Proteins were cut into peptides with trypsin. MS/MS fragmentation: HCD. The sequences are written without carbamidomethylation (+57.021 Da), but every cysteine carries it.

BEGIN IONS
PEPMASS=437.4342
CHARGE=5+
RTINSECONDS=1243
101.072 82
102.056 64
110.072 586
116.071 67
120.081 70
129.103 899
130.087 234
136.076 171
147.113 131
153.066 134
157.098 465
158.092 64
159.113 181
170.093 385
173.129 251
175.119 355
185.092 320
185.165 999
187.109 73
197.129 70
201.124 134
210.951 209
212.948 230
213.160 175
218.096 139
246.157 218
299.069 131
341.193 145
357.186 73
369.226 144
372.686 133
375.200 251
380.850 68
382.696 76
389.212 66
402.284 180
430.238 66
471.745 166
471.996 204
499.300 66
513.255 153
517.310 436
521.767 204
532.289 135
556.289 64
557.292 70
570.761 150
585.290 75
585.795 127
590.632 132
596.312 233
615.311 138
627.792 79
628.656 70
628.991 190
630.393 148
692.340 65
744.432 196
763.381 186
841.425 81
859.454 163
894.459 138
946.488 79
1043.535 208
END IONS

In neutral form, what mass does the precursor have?
2182.135 Da, i.e. (m/z − 1.00728) × 5.

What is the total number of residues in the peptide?
It has 19 residues.

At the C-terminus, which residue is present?
K (lysine).

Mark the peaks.
* 101.072 = immonium Q
* 102.056 = immonium E
* 129.103 = y1-H2O
* 130.087 = y1-NH3
* 147.113 = y1
* 185.165 = a2
* 213.160 = b2
* 402.284 = y3
* 430.238 = y7++
* 499.300 = y4-H2O
* 517.310 = y4
* 556.289 = b15+++
* 596.312 = y15+++
* 628.656 = y16+++
* 630.393 = y5
* 744.432 = y6
* 841.425 = y14-H2O++
* 859.454 = y7
* 946.488 = y8
* 1043.535 = y9

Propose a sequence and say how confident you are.
- VISPSEDRKQPSN[Deamidated]NLDRVK 0.85
- VISPSEDRKQPSNN[Deamidated]LDRVK 0.10
The doubt is over which residue is modified.